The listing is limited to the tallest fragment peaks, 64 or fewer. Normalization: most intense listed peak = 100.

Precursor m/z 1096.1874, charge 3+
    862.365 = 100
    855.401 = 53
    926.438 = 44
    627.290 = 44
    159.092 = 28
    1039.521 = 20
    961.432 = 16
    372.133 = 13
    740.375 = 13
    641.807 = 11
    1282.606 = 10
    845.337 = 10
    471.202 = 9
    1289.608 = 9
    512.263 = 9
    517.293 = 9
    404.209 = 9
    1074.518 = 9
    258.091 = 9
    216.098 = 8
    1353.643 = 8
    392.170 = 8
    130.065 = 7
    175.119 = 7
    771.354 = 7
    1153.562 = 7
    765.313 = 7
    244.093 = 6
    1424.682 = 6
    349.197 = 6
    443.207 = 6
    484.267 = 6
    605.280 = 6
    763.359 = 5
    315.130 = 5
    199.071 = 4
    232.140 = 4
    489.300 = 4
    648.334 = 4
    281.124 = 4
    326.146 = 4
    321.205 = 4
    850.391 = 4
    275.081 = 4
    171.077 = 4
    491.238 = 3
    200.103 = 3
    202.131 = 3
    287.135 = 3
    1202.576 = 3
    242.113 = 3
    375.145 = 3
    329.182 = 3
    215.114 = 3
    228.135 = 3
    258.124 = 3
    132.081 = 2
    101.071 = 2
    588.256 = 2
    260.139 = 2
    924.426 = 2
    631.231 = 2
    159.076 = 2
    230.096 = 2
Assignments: imm Q at 101.071, internal SA at 159.076, imm W at 159.092, y1 at 175.119, internal AQ at 200.103, b1 at 202.131, y2-NH3 at 215.114, internal QS at 216.098, internal LN at 228.135, internal PC[+57.0215]-CO at 230.096, y2 at 232.140, internal NE at 244.093, internal PC[+57.0215] at 258.091, internal AW at 258.124, internal C[+57.0215]N at 275.081, internal SAQ at 287.135, internal NEA at 315.130, a2 at 321.205, internal SQL at 329.182, b2 at 349.197, internal PC[+57.0215]N at 372.133, y3-NH3 at 375.145, y3 at 392.170, internal VPC[+57.0215]N at 471.202, a3 at 484.267, y4 at 491.238, b3 at 512.263, y5-NH3 at 588.256, y5 at 605.280, b4 at 627.290, internal PC[+57.0215]NVC[+57.0215] at 631.231, b5 at 740.375, y6 at 765.313, y7-NH3 at 845.337, b6 at 855.401, y7 at 862.365, b7 at 926.438, y8 at 961.432, b8 at 1039.521, y9 at 1074.518, b9 at 1153.562, y10 at 1202.576, b10 at 1282.606, y11 at 1289.608, b11 at 1353.643, b12 at 1424.682
Putative peptide: [+144.1021]-GFYDLDALNEAAWTSAQSQLVPC[+57.0215]NVC[+57.0215]GR
Chance of being right: 99%
Alternatives: none
Modifications: an iTRAQ 4-plex tag on the N-terminus, carbamidomethylation on C23 and carbamidomethylation on C26
Mass error: +3.0 ppm
Backbone bonds with an ion: 23 of 27
Precursor neutral mass: 3285.540 Da
Order taken from the database: W13-Q17

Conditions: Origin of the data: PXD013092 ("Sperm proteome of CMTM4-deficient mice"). Sample: Mus musculus. Recorded for this sample: material: sperm; itraq mix: Cmtm4 knockout and wild type. Enzyme used for proteolysis: trypsin. The measurements were made on Q Exactive.